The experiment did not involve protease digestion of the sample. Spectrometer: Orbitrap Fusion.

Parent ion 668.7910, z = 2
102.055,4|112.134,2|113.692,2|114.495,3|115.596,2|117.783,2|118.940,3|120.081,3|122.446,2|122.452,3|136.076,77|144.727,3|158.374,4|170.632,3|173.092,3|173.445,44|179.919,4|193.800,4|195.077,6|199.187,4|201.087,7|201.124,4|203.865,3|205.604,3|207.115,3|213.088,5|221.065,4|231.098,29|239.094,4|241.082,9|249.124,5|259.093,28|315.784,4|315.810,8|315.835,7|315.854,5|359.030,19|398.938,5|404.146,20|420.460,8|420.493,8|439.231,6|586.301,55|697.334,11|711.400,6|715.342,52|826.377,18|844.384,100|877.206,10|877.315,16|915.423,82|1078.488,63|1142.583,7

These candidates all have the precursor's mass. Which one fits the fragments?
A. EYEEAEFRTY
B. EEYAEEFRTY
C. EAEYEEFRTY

Option B: EEYAEEFRTY. Matching the b and y ions to the spectrum gives 4 for A, 7 for B and 5 for C.

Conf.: 0.99
Ions assigned:
* 844.384 = y_6
* 915.423 = y_7
* 136.076 = imm(Y)
* 1078.488 = y_8
* 586.301 = y_4
* 715.342 = y_5
* 231.098 = a_2
* 259.093 = b_2
* 404.146 = b_3-H2O
* 826.377 = y_6-H2O
* 697.334 = y_5-H2O
* 241.082 = b_2-H2O
* 201.087 = internal-AE
* 439.231 = y_3
* 102.055 = a_1
* 173.092 = internal-AE-CO
* 120.081 = imm(F)